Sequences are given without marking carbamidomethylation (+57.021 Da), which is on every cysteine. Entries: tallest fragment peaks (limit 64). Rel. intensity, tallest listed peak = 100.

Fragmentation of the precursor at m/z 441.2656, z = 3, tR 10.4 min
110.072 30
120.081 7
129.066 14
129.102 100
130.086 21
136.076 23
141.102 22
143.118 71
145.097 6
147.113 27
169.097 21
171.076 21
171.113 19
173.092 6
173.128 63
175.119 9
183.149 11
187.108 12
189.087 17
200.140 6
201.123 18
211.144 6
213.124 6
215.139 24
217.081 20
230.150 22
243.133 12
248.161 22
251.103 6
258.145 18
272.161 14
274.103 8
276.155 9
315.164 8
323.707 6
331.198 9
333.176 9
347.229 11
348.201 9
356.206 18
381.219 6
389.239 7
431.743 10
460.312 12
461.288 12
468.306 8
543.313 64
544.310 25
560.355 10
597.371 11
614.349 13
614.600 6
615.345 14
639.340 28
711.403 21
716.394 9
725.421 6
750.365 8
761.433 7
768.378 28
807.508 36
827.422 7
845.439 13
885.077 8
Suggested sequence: TDGLKPIHIVTK (prob. 99%)
PTMs: none
Formula: C60H104N16O17
Precursor mass error: -1.2 ppm
Backbone bonds with an ion: 9 of 11
Organism: Saccharomyces cerevisiae
Order not shown by the fragments: T1-D2, P6-I7
Peaks accounted for:
110.072,imm. H
129.102,y1-H2O
130.086,y1-NH3
147.113,y1
189.087,a2
217.081,b2
230.150,y2-H2O
248.161,y2
258.145,b5(2+)
274.103,b3
347.229,y3
348.201,internal PIH
431.743,b8(2+)
460.312,y4
461.288,internal PIHI
468.306,y8(2+)
560.355,internal PIHIV
597.371,y5
725.421,b7
807.508,y7

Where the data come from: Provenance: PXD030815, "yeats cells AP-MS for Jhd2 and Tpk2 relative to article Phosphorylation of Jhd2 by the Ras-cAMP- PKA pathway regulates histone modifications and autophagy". The sample analysed here came from Saccharomyces cerevisiae. Recorded for this sample: material: affinity-purified protein complexes from cell lysate; medium: YPD rich medium; time: grown to OD600 1.0; extract: anti-FLAG or IgG bead affinity purification, on-bead trypsin digest. Proteins were proteolysed with trypsin. Mass spectrometer Q Exactive HF, fragmentation HCD.